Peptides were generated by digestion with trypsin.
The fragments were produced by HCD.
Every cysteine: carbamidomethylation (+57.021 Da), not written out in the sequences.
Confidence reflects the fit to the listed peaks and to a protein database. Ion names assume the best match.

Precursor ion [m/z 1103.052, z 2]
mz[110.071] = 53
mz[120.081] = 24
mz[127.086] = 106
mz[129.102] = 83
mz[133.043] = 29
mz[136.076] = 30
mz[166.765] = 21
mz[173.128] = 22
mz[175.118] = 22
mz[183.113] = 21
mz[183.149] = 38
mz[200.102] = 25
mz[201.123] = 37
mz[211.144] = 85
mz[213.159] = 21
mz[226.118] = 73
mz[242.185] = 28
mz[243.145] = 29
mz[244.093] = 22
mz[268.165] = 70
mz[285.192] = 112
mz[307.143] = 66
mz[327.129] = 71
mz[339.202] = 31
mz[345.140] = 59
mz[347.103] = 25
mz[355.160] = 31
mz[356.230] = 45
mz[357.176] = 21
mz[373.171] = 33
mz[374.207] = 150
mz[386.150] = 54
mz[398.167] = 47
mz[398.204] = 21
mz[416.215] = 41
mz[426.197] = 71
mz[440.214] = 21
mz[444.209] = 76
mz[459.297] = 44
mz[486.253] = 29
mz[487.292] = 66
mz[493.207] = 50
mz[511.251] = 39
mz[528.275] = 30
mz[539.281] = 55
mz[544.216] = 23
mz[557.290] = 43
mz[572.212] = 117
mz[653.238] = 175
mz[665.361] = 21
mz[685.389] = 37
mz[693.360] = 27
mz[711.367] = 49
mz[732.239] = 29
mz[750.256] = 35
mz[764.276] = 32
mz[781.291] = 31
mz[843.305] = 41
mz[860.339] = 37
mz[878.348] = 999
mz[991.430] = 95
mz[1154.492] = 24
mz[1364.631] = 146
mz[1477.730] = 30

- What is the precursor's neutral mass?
  2204.089 Da, where the mass equals 2 times (m/z − 1.00728).

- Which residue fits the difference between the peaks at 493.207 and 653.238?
  The match is cysteine (C) with carbamidomethylation: gap 160.031, residue mass 160.031.

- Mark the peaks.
  307.143 y2 +CK | 493.207 y4 +GE | 653.238 y5 +C | 781.291 y6 +Q | 878.348 y7 +P | 991.430 y8 +I | 1154.492 y9 +Y | 1364.631 y11 +PL | 285.192 b2 +[Carbamyl]-LK | 356.230 b3 +A | 528.275 b5 +GD | 764.276 y6-NH3 | 860.339 y7-H2O | 268.165 b2-NH3 | 339.202 b3-NH3 | 511.251 b5-NH3 | 711.367 b7-NH3 | 129.102 a1 | 173.128 internal-TV-CO | 183.113 internal-TV-H2O | 183.149 internal-IP-CO | 201.123 internal-TV | 211.144 internal-IP | 213.159 internal-VI | 226.118 internal-PQ | 244.093 internal-AGD | 345.140 internal-AGDT | 347.103 internal-CGE | 373.171 internal-GDTV | 374.207 internal-PLY | 386.150 internal-PQC | 487.292 internal-IPLY | 572.212 internal-PQCGE | 732.239 internal-PQCGEC | 133.043 immonium C(cam) | 136.076 immonium Y

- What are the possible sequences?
  - [Carbamyl]-LKAGDTVIPLYIPQCGECK	secure, 99%

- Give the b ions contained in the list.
  b2, b3 and b5.

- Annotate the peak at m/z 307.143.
  That's y2 at m/z 307.143, in other words the last 2 residues (CK), charge 1+.